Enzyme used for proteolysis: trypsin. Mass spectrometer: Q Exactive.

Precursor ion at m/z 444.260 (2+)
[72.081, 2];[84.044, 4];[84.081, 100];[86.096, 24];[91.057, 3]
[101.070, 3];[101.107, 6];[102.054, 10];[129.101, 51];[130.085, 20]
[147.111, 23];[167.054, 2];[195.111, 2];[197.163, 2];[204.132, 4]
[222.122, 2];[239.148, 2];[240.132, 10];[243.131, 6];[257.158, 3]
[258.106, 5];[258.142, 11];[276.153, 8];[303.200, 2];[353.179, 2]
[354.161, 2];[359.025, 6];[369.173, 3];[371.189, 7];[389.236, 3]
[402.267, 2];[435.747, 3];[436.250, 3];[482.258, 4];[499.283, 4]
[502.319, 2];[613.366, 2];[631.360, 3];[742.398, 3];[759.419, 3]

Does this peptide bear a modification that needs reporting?
No, nothing to report.

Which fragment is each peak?
147.111 (y1); 276.153 (y2); 389.236 (y3); 502.319 (y4); 631.360 (y5); 759.419 (y6); 257.158 (b2); 499.283 (b4); 129.101 (y1-18); 130.085 (y1-17); 258.142 (y2-18); 742.398 (y6-17); 239.148 (b2-18); 240.132 (b2-17); 369.173 (b3-17); 482.258 (b4-17); 101.107 (a1); 435.747 (precursor-17^2+); 353.179 (int QEL-18); 371.189 (int QEL); 84.044 (imm. E-18); 84.081 (imm. K-17); 86.096 (imm. L/I); 101.070 (imm. Q); 102.054 (imm. E)

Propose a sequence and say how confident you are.
KQELIEK (0.99)

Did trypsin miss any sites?
Uncut after K1; total 1.

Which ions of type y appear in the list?
y1, y2, y3, y4, y5 and y6.